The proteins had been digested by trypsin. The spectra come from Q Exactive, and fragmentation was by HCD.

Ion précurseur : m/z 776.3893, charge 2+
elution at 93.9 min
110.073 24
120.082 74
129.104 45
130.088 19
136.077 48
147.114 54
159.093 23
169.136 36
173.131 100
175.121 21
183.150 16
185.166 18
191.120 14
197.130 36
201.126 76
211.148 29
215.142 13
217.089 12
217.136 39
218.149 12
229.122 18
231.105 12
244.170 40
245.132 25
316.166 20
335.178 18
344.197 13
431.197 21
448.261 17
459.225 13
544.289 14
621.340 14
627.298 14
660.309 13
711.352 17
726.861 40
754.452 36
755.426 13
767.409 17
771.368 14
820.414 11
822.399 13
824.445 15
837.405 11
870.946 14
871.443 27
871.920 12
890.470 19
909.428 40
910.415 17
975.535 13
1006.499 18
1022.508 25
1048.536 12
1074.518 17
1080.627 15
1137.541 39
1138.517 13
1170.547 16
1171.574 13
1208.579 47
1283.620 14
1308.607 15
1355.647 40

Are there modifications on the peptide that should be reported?
None to report.

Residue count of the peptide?
The peptide has 14 residues.

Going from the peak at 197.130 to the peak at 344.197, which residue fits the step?
The interval measures 147.067 and matches phenylalanine (F), residue mass 147.068.

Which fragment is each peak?
147.114 → y1+ +K
335.178 → y3+ +GM
448.261 → y4+ +I
822.399 → y7+ +NME
909.428 → y8+ +S
1022.508 → y9+ +L
1137.541 → y10+ +D
1208.579 → y11+ +A
1355.647 → y12+ +F
726.861 → y13++ +P
197.130 → b2+ +VP
344.197 → b3+ +F
129.104 → y1-H2O+
130.088 → y1-NH3+
169.136 → a2+
316.166 → internal-PFA
431.197 → internal-PFAD
120.082 → imm(F)

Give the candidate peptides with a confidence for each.
VPFADLSNMEIGMK
Confidence: confident, 99%
Runners-up: none close

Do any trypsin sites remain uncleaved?
None were missed.

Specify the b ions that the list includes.
b2 and b3.

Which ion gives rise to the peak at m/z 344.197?
That peak, m/z 344.197, is b3+: the first 3 residues (VPF), charge 1+.

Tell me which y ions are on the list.
y1, y3, y4, y7, y8, y9, y10, y11, y12 and y13.